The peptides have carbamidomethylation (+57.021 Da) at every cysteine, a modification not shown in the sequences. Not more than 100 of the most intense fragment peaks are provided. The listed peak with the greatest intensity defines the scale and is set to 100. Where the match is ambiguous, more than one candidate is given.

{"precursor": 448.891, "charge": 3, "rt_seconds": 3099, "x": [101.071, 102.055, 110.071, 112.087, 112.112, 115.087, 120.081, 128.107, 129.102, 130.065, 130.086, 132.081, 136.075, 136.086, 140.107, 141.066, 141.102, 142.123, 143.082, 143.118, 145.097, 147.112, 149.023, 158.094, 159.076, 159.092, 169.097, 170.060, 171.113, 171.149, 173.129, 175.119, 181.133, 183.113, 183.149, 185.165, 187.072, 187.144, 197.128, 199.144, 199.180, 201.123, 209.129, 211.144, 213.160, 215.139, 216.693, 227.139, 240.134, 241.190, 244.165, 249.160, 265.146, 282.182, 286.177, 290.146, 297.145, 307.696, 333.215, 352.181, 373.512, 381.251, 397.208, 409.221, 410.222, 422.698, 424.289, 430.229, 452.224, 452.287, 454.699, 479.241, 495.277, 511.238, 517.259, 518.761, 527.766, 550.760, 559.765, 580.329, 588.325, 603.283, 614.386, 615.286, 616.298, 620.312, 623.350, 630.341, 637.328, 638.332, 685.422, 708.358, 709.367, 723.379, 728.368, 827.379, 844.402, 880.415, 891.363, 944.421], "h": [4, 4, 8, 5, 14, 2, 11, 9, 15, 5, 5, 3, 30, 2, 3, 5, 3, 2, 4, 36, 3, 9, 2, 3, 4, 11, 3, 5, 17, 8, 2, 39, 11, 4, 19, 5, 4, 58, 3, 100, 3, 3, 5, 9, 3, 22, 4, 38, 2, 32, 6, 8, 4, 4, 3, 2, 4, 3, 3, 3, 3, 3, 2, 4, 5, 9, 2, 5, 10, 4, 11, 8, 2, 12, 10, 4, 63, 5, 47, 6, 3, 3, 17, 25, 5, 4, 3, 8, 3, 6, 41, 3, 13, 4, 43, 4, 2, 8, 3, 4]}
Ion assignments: 102.055 -> immonium E; 112.087 -> immonium R-NH3; 112.112 -> a1; 140.107 -> b1; 158.094 -> y1-NH3; 175.119 -> y1; 199.144 -> a2; 209.129 -> b2-H2O; 227.139 -> b2; 265.146 -> y4-CH4SO++; 290.146 -> y2; 297.145 -> y4++; 373.512 -> y9+++; 397.208 -> PLGE internal; 422.698 -> y7-CH4SO++; 454.699 -> y7++; 479.241 -> y8-CH4SO++; 511.238 -> y8++; 527.766 -> y9-CH4SO++; 550.760 -> y9-H2O++; 559.765 -> y9++; 603.283 -> y10++; 891.363 -> y7-NH3
Possible peptides:
1) (+26)-LSPLGEEM(ox)RDR 0.75
2) anything else 0.25
Neutral mass: 1343.651 Da

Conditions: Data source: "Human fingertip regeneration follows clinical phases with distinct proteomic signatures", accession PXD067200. organism=Homo sapiens. The sample: material: wound fluid; clinical group: fingertip amputation wound; treatment: silicone finger cap. Proteolytic enzyme: trypsin. Run on Q Exactive HF.